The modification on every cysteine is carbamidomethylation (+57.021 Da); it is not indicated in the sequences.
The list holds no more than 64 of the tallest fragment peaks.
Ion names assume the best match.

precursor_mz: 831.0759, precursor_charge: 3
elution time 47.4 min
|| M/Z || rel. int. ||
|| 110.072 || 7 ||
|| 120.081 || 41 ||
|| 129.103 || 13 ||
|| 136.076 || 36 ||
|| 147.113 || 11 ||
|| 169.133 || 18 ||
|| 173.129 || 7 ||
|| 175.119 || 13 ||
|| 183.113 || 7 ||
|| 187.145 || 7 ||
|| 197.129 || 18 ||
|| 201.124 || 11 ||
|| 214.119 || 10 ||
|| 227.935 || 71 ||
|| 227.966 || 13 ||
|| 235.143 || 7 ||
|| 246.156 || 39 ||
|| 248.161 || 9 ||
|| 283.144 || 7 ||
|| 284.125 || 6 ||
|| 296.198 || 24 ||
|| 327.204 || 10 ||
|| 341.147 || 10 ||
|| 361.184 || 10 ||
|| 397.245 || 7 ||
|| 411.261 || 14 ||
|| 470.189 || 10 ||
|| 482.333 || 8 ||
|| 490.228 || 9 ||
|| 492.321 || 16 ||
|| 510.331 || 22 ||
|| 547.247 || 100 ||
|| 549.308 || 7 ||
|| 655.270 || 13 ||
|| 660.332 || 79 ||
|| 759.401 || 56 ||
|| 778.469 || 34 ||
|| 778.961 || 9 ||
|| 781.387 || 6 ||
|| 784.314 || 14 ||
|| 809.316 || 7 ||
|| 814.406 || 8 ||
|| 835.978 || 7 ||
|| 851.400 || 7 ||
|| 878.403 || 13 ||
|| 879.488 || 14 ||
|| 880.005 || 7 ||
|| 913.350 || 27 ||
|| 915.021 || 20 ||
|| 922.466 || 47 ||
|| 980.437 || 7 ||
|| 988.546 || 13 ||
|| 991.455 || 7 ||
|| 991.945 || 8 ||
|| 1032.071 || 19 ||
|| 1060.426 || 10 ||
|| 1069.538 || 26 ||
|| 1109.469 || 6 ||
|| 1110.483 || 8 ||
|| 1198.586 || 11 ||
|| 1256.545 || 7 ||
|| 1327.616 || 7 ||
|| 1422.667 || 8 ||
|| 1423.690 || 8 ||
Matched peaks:
- y1 +R, 175.119
- y2 +A, 246.156
- y3 +D, 361.184
- y4 +E, 490.228
- y5 +G, 547.247
- y6 +L, 660.332
- y7 +V, 759.401
- y8 +Y, 922.466
- y9 +F, 1069.538
- y10 +E, 1198.586
- y11 +E, 1327.616
- y17++, 991.455
- b2 +VT, 201.124
- b4 +LP, 411.261
- b5 +V, 510.331
- b13, 1422.667
- b2-H2O, 183.113
- b3-H2O, 296.198
- b5-H2O, 492.321
- a2, 173.129
- a5, 482.333
- int(PV-CO), 169.133
- int(PV), 197.129
- int(PDQ), 341.147
- int(PDQE), 470.189
- int(PDQEGQ), 655.270
- Imm-F, 120.081
- Imm-Y, 136.076
Best hit: VTLPVPDQEGQEEFYVLGEDAR
Probability: 0.99
Modified residues: none
Molecular formula: C110H167N27O39
Calculated mass: 2490.1914 Da
Precursor mass error: +5.8 ppm
Explained intensity: 60%
Bond coverage: 14 of 21
From protein: UBX domain-containing protein 6 (Ubxn6, Q99PL6)
Position in protein: 226-247
Protein's organism: Mus musculus
Precursor neutral mass: 2490.206 Da

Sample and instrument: Species in the dataset: Mus musculus and Heterocephalus glaber. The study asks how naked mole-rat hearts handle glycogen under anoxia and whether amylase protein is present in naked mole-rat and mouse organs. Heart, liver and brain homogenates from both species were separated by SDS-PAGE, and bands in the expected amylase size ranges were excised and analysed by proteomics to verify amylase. Sample details: extract: in-gel tryptic digest. Enzyme used for proteolysis: trypsin. Spectra were recorded on Orbitrap Exploris 480 using HCD fragmentation.